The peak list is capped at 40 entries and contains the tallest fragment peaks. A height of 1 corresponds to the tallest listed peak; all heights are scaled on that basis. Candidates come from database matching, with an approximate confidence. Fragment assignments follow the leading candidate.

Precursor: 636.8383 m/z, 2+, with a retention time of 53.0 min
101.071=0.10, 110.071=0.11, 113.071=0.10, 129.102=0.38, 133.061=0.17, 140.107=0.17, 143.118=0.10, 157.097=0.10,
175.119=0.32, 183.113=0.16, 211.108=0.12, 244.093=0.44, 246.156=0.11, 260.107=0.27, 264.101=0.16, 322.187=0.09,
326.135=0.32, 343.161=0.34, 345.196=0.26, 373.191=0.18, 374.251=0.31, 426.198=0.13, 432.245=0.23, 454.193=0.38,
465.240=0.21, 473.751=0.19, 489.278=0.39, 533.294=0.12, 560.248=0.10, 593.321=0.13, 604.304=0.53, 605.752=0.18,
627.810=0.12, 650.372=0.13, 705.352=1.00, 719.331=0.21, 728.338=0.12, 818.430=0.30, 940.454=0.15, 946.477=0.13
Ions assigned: 129.102 [y_1-18]; 432.245 [y_4]; 593.321 [y_10(2+)]; 533.294 [y_5]; 157.097 [a_2]
Plausible peptides:
1) SPEEK[+56.0262]LTPTSK [40%]

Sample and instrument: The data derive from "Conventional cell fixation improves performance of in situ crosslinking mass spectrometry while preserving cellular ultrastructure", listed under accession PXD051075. The study covers Escherichia coli and Homo sapiens. The study tests whether pre-fixing cells with 4% formaldehyde, optionally followed by Triton X-100 permeabilization, preserves cell structure and improves in situ protein labeling and crosslinking for crosslinking mass spectrometry. These runs are monovalent NHS-ester labeling experiments in A549 lung carcinoma cells, comparing live cells with formaldehyde-fixed and fixed plus permeabilized cells, to measure the percent of the proteome labeled. Sample conditions: strain: A549; material: cells; treatment: 4% formaldehyde fixation; dose: 1 mM labeling reagent; time: 30 min labeling; medium: Ham's F-12K with 10% FBS. The protein sample was treated with trypsin for digestion. The fragmentation method was HCD, and the measurements were made on Orbitrap Eclipse.